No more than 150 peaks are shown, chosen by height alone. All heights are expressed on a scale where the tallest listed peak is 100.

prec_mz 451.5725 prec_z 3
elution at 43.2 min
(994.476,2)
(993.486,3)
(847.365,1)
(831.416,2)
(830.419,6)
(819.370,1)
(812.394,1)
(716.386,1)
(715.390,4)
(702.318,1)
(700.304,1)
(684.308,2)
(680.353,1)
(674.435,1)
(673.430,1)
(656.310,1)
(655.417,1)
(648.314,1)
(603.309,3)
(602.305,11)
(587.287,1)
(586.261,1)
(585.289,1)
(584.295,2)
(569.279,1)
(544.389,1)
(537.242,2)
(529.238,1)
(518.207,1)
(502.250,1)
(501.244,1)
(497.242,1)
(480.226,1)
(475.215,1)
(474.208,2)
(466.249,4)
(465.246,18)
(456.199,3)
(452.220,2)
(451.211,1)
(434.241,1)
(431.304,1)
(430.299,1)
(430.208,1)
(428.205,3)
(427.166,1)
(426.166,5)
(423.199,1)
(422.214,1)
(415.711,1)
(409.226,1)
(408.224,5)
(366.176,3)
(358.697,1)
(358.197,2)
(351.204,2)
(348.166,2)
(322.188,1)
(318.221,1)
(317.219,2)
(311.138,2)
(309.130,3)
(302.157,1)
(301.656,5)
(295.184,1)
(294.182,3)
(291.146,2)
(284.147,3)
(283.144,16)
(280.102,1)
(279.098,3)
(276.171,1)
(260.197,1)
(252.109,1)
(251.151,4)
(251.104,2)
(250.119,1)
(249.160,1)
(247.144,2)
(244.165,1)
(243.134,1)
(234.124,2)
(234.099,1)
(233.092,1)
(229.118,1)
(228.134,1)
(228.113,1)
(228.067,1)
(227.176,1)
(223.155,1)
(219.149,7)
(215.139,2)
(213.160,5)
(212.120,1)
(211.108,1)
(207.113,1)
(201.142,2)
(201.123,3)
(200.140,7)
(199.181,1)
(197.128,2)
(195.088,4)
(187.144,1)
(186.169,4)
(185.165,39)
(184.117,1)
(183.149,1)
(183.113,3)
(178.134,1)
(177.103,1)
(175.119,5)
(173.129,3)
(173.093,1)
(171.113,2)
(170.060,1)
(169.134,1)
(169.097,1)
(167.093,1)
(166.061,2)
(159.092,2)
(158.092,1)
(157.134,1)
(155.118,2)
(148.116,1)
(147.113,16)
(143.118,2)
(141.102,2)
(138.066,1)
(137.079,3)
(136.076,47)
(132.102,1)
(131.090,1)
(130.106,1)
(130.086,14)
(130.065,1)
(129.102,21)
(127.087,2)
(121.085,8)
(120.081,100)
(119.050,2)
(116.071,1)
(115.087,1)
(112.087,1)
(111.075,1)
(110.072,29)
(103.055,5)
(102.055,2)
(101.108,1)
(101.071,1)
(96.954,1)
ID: LVFYDLHGGGFK [0.99]
PTMs: none
Molecular formula: C66H93N15O16
Theoretical neutral mass: 1351.6925 Da
Share of listed intensity explained: 77%
Bonds covered: 10 of 11
Ion assignments:
147.113,y1
294.182,y2
351.204,y3
408.224,y4
465.246,y5
602.305,y6
301.656,y6++
715.390,y7
358.197,y7++
830.419,y8
415.711,y8++
993.486,y9
497.242,y9++
213.160,b2
129.102,y1-H2O
130.086,y1-NH3
276.171,y2-H2O
185.165,a2
167.093,int. HG-CO
195.088,int. HG
201.123,int. DL-CO
219.149,int. VF-CO
223.155,int. LH-CO
229.118,int. DL
247.144,int. VF
251.104,int. YD-CO
251.151,int. LH
252.109,int. HGG
279.098,int. YD
283.144,int. FY-CO
309.130,int. HGGG
311.138,int. FY
366.176,int. DLH
423.199,int. DLHG
426.166,int. FYD
529.238,int. YDLH
101.108,immonium K
110.072,immonium H
120.081,immonium F
136.076,immonium Y
111.075,immonium H isotope
121.085,immonium F isotope
130.106,y1-H2O isotope
131.090,y1-NH3 isotope
137.079,immonium Y isotope
148.116,y1 isotope
186.169,a2 isotope
280.102,int. YD isotope
284.147,int. FY-CO isotope
295.184,y2 isotope
302.157,y6++ isotope
358.697,y7++ isotope
409.226,y4 isotope
427.166,int. FYD isotope
466.249,y5 isotope
603.309,y6 isotope
716.386,y7 isotope
831.416,y8 isotope

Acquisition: Digestion of the proteins employed trypsin. Which fragmentation method? HCD.